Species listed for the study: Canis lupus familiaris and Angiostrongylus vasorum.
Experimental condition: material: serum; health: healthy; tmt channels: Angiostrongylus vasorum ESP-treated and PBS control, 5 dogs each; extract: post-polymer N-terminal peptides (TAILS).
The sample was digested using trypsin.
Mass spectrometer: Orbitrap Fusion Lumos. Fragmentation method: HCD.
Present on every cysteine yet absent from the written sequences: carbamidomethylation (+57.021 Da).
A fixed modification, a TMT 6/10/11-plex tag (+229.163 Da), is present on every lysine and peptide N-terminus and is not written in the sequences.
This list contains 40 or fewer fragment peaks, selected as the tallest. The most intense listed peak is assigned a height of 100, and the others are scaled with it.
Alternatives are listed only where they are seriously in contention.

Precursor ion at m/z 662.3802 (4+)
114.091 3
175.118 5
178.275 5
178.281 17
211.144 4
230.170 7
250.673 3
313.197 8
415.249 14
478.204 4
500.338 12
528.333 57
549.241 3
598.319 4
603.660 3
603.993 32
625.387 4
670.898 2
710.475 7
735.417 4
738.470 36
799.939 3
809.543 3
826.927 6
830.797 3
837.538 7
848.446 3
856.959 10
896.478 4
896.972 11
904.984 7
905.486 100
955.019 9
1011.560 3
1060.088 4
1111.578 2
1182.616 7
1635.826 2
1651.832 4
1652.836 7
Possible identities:
* ANIPLVPNEECQKKYR	very high, 99%
Modified residues: only the fixed ones
Calculated monoisotopic mass: 2645.4932 Da
Backbone bonds with an ion: 10 of 15
Protein: Plasma kallikrein (KLKB1, A0A8C0NP43)
Order not shown by the fragments: A1-N2, C11-Y15
What each peak is:
114.091 3 ?
175.118 5 y1
178.275 5 ?
178.281 17 ?
211.144 4 internal IP
230.170 7 tag ion
250.673 3 ?
313.197 8 ?
415.249 14 b2
478.204 4 ?
500.338 12 a3
528.333 57 b3
549.241 3 ?
598.319 4 ?
603.660 3 ?
603.993 32 y10^3+
625.387 4 b4
670.898 2 y6^2+
710.475 7 a5
735.417 4 y7^2+
738.470 36 b5
799.939 3 y8^2+
809.543 3 a6
826.927 6 ?
830.797 3 ?
837.538 7 b6
848.446 3 y9-NH3^2+
856.959 10 y9^2+
896.478 4 y10-H2O^2+
896.972 11 y10-NH3^2+
904.984 7 ?
905.486 100 y10^2+
955.019 9 y11^2+
1011.560 3 y12^2+
1060.088 4 y13^2+
1111.578 2 ?
1182.616 7 ?
1635.826 2 ?
1651.832 4 ?
1652.836 7 ?